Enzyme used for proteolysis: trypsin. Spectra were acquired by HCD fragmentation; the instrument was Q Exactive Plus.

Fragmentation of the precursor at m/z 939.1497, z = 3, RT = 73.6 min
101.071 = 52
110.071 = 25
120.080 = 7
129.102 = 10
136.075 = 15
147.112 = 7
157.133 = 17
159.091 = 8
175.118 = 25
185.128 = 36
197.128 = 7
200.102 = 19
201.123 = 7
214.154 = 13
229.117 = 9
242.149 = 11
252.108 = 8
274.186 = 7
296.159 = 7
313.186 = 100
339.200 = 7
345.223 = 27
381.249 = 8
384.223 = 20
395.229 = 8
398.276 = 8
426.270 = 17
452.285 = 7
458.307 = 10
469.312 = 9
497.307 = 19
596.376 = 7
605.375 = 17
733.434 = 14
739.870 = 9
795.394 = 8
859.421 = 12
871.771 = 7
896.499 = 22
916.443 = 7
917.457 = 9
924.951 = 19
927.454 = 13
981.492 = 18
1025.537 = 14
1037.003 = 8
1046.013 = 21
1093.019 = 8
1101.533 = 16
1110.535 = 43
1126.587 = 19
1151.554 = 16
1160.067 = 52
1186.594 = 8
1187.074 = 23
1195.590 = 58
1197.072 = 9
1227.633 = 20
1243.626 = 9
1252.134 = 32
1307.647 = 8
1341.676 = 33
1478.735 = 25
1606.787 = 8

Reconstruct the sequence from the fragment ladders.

The precursor ion at m/z 939.1497 carries charge 3+, so its neutral mass is 2814.427 Da.

y series, read from the C-terminus, starting from water plus a proton (19.018):
y1 175.118: +156.100 = R
y2 274.186: +99.068 = V
y3 345.223: +71.037 = A
y4 458.307: +113.084 = L/I
y5 605.375: +147.068 = F
y6 733.434: +128.059 = Q
y7 896.499: +163.065 = Y
y8 1025.537: +129.038 = E
y9 1126.587: +101.050 = T
y10 1227.633: +101.046 = T
y11 1341.676: +114.043 = N
y12 1478.735: +137.059 = H
y13 1606.787: +128.052 = Q
From the final y ion to the full peptide (MH+): 1208.65 = unidentified residues

We read the b series from the N-terminus, starting from a proton (1.007):
b2 185.128: +184.121 = tentatively A + L/I, order unknown
b3 313.186: +128.058 = Q
b4 426.270: +113.084 = L/I
b5 497.307: +71.037 = A
b6 596.376: +99.069 = V

Across the two ladders, b 596.376 to the complement of y 1606.787: 613.28 = unidentified residues

These steps get as far as <184.121>QLAV<613.28>QHNTTEYQFLAVR, leaving the gaps open. Leu and Ile weigh the same, so both are written L.

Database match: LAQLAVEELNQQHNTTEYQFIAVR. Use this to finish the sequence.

LA accounts for the 184.121 gap (calc. 184.121).
EELNQ accounts for the 613.28 gap (calc. 613.271).
Total: 2814.430 Da calculated, 2814.427 Da from the precursor.

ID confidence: almost certain, 99%
Peak labels:
101.071 imm. Q
110.071 imm. H
120.080 imm. F
136.075 imm. Y
157.133 a(2)
175.118 y(1)
185.128 b(2)
200.102 internal-AQ
201.123 internal-VE-CO
214.154 internal-QL-CO
229.117 internal-VE
242.149 internal-QL
252.108 internal-HN
274.186 y(2)
296.159 b(3)-NH3
313.186 b(3)
345.223 y(3)
384.223 internal-AQLA
398.276 a(4)
426.270 b(4)
458.307 y(4)
469.312 a(5)
497.307 b(5)
596.376 b(6)
605.375 y(5)
733.434 y(6)
739.870 y(12) 2+
795.394 y(13)-NH3 2+
859.421 y(14)-NH3 2+
896.499 y(7)
916.443 y(15)-NH3 2+
924.951 y(15) 2+
981.492 y(16) 2+
1025.537 y(8)
1037.003 y(17)-H2O 2+
1046.013 y(17) 2+
1101.533 y(18)-H2O 2+
1110.535 y(18) 2+
1126.587 y(9)
1151.554 y(19)-NH3 2+
1160.067 y(19) 2+
1187.074 y(20)-NH3 2+
1195.590 y(20) 2+
1227.633 y(10)
1243.626 y(21)-NH3 2+
1252.134 y(21) 2+
1307.647 y(22)-NH3 2+
1341.676 y(11)
1478.735 y(12)
1606.787 y(13)